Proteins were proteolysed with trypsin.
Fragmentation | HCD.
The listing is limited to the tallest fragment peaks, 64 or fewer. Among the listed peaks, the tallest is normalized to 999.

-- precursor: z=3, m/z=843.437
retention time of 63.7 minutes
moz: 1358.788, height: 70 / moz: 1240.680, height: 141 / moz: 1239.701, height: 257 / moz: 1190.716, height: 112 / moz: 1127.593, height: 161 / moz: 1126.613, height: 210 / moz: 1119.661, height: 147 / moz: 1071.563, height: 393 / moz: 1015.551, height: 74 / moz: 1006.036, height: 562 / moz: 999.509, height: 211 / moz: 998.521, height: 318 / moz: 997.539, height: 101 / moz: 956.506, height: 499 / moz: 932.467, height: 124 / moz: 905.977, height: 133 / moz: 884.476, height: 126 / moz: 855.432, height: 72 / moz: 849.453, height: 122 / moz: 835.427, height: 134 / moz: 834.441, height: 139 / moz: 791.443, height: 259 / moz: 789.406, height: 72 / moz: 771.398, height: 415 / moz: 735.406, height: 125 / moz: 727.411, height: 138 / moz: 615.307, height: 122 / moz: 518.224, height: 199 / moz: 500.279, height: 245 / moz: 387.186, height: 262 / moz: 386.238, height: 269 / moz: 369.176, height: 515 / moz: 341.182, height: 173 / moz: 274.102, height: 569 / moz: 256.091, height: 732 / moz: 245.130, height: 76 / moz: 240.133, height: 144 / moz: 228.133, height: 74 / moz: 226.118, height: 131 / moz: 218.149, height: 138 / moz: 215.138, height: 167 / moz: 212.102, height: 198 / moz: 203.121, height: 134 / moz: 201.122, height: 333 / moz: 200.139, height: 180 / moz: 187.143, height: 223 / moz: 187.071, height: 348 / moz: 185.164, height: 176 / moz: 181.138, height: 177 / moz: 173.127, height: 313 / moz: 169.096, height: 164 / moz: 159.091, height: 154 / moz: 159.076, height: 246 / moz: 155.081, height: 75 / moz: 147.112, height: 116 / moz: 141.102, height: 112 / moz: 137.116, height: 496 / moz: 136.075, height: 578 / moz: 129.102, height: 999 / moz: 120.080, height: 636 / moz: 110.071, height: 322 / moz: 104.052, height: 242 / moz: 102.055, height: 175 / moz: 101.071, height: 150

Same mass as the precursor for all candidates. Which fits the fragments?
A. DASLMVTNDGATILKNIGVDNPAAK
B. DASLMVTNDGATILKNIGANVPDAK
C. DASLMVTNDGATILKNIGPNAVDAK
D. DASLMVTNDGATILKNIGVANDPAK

A fits best. b and y ion matches: 20 for A, 17 for B, 17 for C and 18 for D.

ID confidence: very high
Identified fragments:
y1+: 147.11
y2+: 218.15
y4+: 386.24
y5+: 500.28
y6+: 615.31
y8+: 771.40
y9+: 884.48
y10+: 998.52
y11+: 1126.61
y12+: 1239.70
y14++: 727.41
y16++: 791.44
y18++: 905.98
y19++: 956.51
y20++: 1006.04
y21++: 1071.56
b2+: 187.07
b3+: 274.10
b4+: 387.19
b5+: 518.22
y1-H2O+: 129.10
y2-H2O+: 200.14
y2-NH3+: 201.12
b3-H2O+: 256.09
b4-H2O+: 369.18
a2+: 159.08
int. PA-CO: 141.10
int. PA: 169.10
int. TI-CO: 187.14
int. NP: 212.10
int. TI: 215.14
int. NI: 228.13
int. PAA: 240.13
int. LM: 245.13
M immonium: 104.05